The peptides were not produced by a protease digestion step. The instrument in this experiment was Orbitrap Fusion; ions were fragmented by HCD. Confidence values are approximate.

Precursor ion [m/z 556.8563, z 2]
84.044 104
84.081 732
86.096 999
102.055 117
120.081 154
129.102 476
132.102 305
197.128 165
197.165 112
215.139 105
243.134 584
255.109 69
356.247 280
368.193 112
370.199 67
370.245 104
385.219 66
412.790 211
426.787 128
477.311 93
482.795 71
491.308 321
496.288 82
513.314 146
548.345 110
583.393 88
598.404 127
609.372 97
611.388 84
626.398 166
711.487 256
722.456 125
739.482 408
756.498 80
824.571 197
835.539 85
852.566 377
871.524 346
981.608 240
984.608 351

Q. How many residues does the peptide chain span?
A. 9 amino acid residues.

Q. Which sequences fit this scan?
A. KIDRLILEL, strong or KLDRLLLEL, very weak

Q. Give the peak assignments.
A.
84.044: immonium E-H2O
84.081: immonium K-NH3
86.096: immonium L/I
102.055: immonium E
132.102: y(1)
243.134: y(2)-H2O
370.245: b(6)++
385.219: internal IDR
426.787: b(7)++
482.795: b(8)-NH3++
491.308: b(8)++
496.288: b(4)-NH3
513.314: b(4)
548.345: parent-NH3++
598.404: a(5)
609.372: b(5)-NH3
626.398: b(5)
711.487: a(6)
722.456: b(6)-NH3
739.482: b(6)
756.498: y(6)
824.571: a(7)
835.539: b(7)-NH3
852.566: b(7)
871.524: y(7)
981.608: b(8)
984.608: y(8)

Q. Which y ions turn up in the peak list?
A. y1, y6, y7 and y8.